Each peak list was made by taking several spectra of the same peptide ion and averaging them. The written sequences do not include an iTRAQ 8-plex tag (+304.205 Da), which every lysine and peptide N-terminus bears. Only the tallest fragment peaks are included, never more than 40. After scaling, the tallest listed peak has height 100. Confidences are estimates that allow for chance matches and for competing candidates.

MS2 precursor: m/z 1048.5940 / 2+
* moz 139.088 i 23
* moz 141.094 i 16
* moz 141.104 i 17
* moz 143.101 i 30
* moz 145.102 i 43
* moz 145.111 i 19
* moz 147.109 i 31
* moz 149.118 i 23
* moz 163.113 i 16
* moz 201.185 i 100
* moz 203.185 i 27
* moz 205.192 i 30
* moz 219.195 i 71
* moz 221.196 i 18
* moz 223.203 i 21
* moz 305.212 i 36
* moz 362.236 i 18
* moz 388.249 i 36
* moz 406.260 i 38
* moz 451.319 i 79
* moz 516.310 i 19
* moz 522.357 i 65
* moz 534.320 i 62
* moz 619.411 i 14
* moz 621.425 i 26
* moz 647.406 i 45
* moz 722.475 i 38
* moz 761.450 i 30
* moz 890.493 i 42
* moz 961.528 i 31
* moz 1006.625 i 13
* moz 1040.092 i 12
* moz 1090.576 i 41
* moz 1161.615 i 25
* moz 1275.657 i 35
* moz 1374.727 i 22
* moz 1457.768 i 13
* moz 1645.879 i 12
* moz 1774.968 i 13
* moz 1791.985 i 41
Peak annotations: 305.212 -> whole tag, 406.260 -> b1, 451.319 -> y1, 516.310 -> b2-H2O, 522.357 -> y2, 534.320 -> b2, 619.411 -> a3, 621.425 -> y3, 647.406 -> b3, 722.475 -> y4, 761.450 -> b4, 890.493 -> b5, 961.528 -> b6, 1006.625 -> y7, 1040.092 -> precursor-NH3 2+, 1090.576 -> b7, 1161.615 -> b8, 1275.657 -> b9, 1374.727 -> b10, 1457.768 -> b11-H2O, 1645.879 -> b13
Candidate peptides:
  TQLNEAEANVTVAK 99%
Formula: C76[13C]14H154N24[15N]2O30
Calculated mass: 2095.1735 Da
Backbone bonds with an ion: 13 of 13
Order not fixed by the main ion series: none

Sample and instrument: The sample originates from Escherichia coli. Ions fragmented via HCD.